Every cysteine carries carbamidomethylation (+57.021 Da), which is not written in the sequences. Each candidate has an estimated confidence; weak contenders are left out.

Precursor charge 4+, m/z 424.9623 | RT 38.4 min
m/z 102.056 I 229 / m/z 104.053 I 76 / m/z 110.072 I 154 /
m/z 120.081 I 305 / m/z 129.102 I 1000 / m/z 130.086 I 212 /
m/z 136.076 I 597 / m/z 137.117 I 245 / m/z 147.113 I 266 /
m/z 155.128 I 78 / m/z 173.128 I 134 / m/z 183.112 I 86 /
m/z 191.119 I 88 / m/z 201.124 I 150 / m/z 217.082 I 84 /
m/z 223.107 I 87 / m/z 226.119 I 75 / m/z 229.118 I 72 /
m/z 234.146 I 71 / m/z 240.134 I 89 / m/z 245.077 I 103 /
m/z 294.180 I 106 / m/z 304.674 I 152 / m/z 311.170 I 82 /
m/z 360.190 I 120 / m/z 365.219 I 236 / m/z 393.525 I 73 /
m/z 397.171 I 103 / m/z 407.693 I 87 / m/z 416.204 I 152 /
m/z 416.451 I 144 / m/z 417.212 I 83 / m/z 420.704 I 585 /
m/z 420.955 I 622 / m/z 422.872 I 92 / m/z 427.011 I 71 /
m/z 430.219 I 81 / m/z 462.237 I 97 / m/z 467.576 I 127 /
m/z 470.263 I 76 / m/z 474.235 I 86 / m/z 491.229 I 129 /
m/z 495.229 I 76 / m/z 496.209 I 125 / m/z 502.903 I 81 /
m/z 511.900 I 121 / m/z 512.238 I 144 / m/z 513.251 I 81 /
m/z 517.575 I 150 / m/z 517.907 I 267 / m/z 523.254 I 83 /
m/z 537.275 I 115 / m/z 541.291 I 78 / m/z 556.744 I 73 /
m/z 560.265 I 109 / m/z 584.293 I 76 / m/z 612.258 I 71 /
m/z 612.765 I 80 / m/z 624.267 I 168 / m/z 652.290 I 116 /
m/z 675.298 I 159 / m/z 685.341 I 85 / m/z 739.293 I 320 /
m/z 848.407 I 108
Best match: KQAKEMDEEDKAFK
Probability correct: 99%
Also possible: none
Mods: none
Chemical formula: C72H117N19O26S
Calculated mass: 1695.8138 Da
Precursor error: +3.7 ppm
Intensity explained: 53%
Bonds covered: 7 of 13
Species: Homo sapiens
Precursor neutral mass: 1695.820 Da
Stretches of unproven order: K1-E5, D10-K11
Labelled peaks: 147.113 [y1], 294.180 [y2], 365.219 [y3], 183.112 [y3++], 304.674 [y5++], 491.229 [y8++], 556.744 [y9++], 416.204 [b7++], 517.575 [b13+++], 129.102 [y1-H2O], 130.086 [y1-NH3], 360.190 [y6-H2O++], 848.407 [y7-H2O], 612.258 [y10-H2O++], 612.765 [y10-NH3++], 240.134 [b2-NH3], 120.081 [b2-H2O++], 311.170 [b3-NH3], 407.693 [b7-NH3++], 420.704 [prec-NH3++++], 462.237 [internal DKAF], 102.056 [imm. E], 104.053 [imm. M], 420.955 [prec-NH3++++ isotope], 517.907 [b13+++ isotope]

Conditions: Sample origin: Homo sapiens. The sample: material: FFPE prostate tissue; extract: whole cell protein extract; method: super-SILAC spike-in, SAX fractionation, Q Exactive. The enzyme used for digestion was trypsin. These are HCD spectra.